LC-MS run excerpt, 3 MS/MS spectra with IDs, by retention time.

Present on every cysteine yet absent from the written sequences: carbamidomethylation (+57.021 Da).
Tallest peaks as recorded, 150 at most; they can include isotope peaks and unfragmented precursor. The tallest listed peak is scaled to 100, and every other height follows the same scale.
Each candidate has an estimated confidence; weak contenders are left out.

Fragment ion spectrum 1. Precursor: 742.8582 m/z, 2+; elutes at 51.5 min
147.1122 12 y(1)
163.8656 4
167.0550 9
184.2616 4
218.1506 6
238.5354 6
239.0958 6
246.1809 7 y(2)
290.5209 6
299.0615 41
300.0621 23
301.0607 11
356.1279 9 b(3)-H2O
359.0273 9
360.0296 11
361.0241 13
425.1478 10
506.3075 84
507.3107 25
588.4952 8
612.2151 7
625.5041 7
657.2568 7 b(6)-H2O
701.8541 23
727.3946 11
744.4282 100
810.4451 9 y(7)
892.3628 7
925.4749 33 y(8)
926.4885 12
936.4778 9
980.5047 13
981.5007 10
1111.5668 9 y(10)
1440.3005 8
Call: EPM(ox)SVDAHNELVK, very likely, 90%
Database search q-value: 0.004

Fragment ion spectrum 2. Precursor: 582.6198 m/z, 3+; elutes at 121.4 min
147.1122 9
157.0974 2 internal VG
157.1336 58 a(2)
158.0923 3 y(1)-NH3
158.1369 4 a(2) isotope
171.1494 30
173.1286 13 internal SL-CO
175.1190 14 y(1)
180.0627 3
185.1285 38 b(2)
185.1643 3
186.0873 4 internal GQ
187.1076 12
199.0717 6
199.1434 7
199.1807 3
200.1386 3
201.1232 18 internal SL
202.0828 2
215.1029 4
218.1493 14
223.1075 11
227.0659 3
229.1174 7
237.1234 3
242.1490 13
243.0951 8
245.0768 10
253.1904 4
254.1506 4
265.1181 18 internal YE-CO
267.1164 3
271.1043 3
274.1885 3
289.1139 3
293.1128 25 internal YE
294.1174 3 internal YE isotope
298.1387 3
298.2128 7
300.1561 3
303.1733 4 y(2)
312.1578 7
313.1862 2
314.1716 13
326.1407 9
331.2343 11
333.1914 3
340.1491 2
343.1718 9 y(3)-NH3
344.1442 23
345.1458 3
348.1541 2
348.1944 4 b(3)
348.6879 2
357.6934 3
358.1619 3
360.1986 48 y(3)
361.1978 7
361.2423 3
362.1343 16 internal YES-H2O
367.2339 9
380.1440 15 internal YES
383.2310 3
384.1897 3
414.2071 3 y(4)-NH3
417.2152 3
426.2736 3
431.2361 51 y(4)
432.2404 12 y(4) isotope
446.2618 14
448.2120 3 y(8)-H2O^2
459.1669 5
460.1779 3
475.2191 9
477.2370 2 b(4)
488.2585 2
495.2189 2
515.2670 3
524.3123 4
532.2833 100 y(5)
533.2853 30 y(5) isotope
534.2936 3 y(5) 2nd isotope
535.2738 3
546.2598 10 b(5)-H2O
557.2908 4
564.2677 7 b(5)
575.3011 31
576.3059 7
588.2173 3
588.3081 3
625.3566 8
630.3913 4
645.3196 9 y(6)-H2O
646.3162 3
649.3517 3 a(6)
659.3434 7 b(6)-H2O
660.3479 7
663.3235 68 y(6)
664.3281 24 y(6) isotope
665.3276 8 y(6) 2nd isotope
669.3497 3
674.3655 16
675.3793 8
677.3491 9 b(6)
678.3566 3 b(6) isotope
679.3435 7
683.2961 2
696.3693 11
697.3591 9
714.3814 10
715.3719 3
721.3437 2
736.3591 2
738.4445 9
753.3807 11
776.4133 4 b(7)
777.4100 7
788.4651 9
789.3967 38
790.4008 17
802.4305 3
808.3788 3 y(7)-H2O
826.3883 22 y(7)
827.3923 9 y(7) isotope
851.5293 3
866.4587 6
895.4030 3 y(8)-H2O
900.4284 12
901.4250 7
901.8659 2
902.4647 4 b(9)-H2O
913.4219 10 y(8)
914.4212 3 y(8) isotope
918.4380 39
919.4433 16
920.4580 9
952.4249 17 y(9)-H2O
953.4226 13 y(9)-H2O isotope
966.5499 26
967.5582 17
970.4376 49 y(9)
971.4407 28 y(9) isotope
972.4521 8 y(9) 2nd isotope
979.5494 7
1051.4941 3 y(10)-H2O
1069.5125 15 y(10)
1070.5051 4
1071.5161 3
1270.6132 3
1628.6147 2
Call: AIYESLVGSYMTAGQR, near certain, 99%
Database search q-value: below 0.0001
Probable second peptide in the scan: LALQSNSLEDVEDLAK, charge 3, m/z 582.30; its peaks: y(1) 147.1122, y(2) 218.1493, b(3) 298.2128, y(3) 331.2343, b(4) 426.2736, y(4) 446.2618, y(5) 575.3011, b(7) 714.3814, y(7) 789.3967, y(8) 918.4380

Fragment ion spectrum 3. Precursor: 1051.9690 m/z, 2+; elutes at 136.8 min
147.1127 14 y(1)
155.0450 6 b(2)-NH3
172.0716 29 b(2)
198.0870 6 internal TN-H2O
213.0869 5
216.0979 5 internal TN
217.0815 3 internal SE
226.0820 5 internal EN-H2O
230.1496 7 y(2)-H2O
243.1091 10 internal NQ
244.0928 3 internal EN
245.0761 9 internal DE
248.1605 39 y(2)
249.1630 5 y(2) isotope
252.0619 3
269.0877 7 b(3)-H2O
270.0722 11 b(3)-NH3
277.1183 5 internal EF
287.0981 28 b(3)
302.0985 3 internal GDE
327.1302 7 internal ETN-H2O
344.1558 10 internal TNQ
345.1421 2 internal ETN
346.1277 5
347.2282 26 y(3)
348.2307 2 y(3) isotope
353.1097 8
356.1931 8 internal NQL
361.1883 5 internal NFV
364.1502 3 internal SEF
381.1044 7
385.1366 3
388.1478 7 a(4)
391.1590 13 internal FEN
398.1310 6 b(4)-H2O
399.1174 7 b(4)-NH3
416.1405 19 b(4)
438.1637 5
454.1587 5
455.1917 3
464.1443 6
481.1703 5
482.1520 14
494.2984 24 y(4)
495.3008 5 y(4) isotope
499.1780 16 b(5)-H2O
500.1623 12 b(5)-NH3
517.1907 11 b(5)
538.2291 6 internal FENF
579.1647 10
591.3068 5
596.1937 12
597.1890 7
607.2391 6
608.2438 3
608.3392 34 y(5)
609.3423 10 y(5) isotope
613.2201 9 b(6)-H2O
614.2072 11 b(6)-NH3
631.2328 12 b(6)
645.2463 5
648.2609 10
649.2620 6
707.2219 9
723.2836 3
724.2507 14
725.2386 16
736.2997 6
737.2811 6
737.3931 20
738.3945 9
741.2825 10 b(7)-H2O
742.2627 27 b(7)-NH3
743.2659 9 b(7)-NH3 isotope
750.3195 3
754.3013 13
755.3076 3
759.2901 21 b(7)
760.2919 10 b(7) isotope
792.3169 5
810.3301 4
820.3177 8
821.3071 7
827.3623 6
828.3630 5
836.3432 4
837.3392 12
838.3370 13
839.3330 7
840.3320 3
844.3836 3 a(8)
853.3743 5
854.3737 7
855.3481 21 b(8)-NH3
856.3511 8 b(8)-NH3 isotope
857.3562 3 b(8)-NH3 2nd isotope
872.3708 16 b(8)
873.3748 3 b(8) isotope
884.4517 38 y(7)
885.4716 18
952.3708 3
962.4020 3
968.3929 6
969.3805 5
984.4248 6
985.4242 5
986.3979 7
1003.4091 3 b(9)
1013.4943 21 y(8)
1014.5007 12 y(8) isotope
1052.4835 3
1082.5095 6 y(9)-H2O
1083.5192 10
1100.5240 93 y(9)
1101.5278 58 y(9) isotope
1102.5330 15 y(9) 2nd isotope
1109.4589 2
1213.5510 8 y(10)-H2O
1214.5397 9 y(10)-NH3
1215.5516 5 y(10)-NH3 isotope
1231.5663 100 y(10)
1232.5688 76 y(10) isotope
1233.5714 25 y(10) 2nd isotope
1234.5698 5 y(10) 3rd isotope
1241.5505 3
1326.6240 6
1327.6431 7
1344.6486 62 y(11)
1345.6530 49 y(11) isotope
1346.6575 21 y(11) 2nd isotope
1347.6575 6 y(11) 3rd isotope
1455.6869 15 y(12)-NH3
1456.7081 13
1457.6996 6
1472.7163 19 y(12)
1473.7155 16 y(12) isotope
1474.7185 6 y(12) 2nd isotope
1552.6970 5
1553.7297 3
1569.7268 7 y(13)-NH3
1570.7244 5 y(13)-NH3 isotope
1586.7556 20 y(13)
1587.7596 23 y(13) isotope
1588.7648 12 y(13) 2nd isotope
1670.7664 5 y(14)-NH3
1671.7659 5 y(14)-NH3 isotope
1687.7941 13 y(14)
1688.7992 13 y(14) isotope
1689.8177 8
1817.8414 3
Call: NGDETNQLMSEFENFVTK, near certain, 99%
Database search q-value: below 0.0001

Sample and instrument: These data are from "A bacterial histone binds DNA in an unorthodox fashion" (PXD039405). Conditions of this sample: organism: Bdellovibrio bacteriovorus; material: cells; extract: whole cell extract; method: Q Exactive, HCD, 120 min gradient. The proteins had been digested by trypsin. Fragmentation | HCD.